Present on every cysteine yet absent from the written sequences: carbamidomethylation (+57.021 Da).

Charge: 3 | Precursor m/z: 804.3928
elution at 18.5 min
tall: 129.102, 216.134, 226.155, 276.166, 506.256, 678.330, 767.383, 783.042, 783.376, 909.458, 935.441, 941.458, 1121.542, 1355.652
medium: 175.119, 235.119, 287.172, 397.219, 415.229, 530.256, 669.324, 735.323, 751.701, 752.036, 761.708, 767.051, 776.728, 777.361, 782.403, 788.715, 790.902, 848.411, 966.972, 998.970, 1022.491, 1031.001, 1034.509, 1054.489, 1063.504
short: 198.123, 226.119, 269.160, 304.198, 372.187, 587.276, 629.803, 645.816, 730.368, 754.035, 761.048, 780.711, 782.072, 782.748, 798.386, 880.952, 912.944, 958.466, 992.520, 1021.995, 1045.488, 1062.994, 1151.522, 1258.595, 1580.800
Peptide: ASKQDGPM(+15.99)PKPHSVSLNDTETR, probability 0.99
Elemental formula: C99H163N31O37S
Calculated monoisotopic mass: 2410.1547 Da
Error: +0.8 ppm
Backbone bonds with an ion: 17 of 21
Taxon: Homo sapiens
Neutral mass: 2410.157 Da
Order not fixed by the main ion series: P7-M8, P9-K10, N17-D18, T19-E20
Matched peaks:
* 175.119 = y1
* 198.123 = SK-H2O internal
* 216.134 = SK internal
* 226.155 = PK internal
* 235.119 = PH internal
* 269.160 = b3-H2O
* 276.166 = y2
* 287.172 = b3
* 372.187 = KQD internal
* 397.219 = b4-H2O
* 415.229 = b4
* 506.256 = y4
* 530.256 = b5
* 587.276 = b6
* 629.803 = y11^2
* 645.816 = b12^2
* 669.324 = y12-H2O^2
* 678.330 = y12^2
* 735.323 = y6
* 751.701 = y20^3
* 752.036 = y20^3 M+1
* 780.711 = y21^3
* 790.902 = y14^2
* 798.386 = parent-H2O^3
* 848.411 = y7
* 880.952 = y16-CH4SO^2
* 909.458 = y17-CH4SO^2
* 912.944 = y16^2
* 935.441 = y8
* 941.458 = y17^2
* 966.972 = y18-CH4SO^2
* 992.520 = b10-CH4SO
* 998.970 = y18^2
* 1031.001 = y19-CH4SO^2
* 1034.509 = y9
* 1054.489 = y19-NH3^2
* 1062.994 = y19^2
* 1063.504 = y19^2 M+1
* 1121.542 = y10
* 1258.595 = y11
* 1355.652 = y12
* 1580.800 = y14

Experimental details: Material from Homo sapiens was analysed. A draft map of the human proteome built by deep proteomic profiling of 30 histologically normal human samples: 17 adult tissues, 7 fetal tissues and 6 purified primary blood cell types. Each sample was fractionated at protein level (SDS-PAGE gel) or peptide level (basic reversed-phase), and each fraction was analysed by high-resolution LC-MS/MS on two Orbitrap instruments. The sample: clinical group: histologically normal; time: fetal; material: testis; extract: basic reversed-phase peptide fractionation; method: basic reversed-phase fractionation, LTQ Orbitrap Elite; fraction: 26. Ions fragmented via HCD.